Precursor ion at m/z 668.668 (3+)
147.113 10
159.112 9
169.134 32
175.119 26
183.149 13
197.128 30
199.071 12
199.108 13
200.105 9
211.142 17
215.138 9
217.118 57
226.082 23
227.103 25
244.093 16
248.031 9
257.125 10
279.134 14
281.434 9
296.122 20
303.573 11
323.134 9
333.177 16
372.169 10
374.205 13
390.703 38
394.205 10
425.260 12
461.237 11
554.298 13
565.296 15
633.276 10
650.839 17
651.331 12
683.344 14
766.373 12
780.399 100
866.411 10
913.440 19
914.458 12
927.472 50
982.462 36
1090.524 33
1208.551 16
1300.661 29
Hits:
1. ENPVYTPLYFPEELHR (high)
Mods: none
Elemental formula: C94H134N22O27
Theoretical neutral mass: 2002.9789 Da
Share of listed intensity explained: 63%
Bond coverage: 9 of 15
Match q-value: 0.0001
Protein's organism: Bos taurus
Identified fragments:
| m/z | ion |
|---|---|
| 175.119 | y1 |
| 425.260 | y3 |
| 554.298 | y4 |
| 683.344 | y5 |
| 780.399 | y6 |
| 390.703 | y6^2+ |
| 927.472 | y7 |
| 1090.524 | y8 |
| 1300.661 | y10 |
| 650.839 | y10^2+ |
| 244.093 | b2 |
| 914.458 | b8 |
| 333.177 | y5-H2O^2+ |
| 226.082 | b2-H2O |
| 323.134 | b3-H2O |
| 169.134 | internal-PV-CO |
| 183.149 | internal-PL-CO |
| 197.128 | internal-PV |
| 199.108 | internal-TP |
| 211.142 | internal-PL |
| 227.103 | internal-PE |
| 374.205 | internal-PLY |
| 461.237 | internal-PVYT |

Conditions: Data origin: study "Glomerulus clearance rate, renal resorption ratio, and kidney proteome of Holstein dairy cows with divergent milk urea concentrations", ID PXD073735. Sample from Bos taurus. Sample conditions: strain: German Holstein; material: kidney cortex and medulla; medium: total mixed ration, 15% crude protein. Enzyme used for proteolysis: trypsin. Note that the instrument was Q Exactive HF.